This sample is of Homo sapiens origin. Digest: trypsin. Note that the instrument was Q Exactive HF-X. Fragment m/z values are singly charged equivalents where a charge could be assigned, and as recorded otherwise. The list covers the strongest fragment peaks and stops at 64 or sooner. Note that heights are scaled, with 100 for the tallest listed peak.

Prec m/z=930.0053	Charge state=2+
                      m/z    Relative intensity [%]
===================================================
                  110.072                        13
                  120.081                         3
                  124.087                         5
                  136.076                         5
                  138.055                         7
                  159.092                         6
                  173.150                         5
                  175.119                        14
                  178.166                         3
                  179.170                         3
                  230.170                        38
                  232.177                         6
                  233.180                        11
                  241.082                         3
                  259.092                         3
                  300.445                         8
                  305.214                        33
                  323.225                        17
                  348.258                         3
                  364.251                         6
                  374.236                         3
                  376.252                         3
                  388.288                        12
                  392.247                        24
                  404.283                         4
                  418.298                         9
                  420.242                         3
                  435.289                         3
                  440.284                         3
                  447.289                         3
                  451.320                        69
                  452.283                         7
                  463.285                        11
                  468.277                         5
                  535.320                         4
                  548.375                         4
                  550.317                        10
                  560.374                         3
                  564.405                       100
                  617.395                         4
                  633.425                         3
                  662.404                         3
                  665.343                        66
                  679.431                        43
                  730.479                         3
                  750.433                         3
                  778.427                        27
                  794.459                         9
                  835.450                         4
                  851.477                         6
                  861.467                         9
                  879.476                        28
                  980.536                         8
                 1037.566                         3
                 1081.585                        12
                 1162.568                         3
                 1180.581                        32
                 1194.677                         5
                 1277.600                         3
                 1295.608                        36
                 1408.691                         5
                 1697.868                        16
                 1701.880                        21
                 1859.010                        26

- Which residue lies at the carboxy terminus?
  Lysine, written K.

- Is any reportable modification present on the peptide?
  Yes. Modification list: a TMTpro tag on the N-terminus, deamidation on N9 and a TMTpro tag on K11.

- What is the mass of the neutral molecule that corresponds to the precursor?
  1857.996 Da [(m/z − 1.00728) × 2].

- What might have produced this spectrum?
  #1 [+304.2071]-SASDLTWDN[+0.9840]LK[+304.2071] 0.99

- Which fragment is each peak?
  451.320: y1; 564.405: y2; 679.431: y3; 794.459: y4; 980.536: y5; 1081.585: y6; 1194.677: y7; 392.247: b1; 463.285: b2; 550.317: b3; 665.343: b4; 778.427: b5; 879.476: b6; 1180.581: b8; 1295.608: b9; 1408.691: b10; 662.404: y3-17; 861.467: b6-18; 1162.568: b8-18; 1277.600: b9-18; 364.251: a1; 435.289: a2; 750.433: a5; 851.477: a6; 1859.010: p; 159.092: imm. W; 305.214: intact tag

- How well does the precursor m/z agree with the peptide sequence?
  m/z (calc) = 930.0057; error = -0.5 ppm.

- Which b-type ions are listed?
  b1, b2, b3, b4, b5, b6, b8, b9 and b10.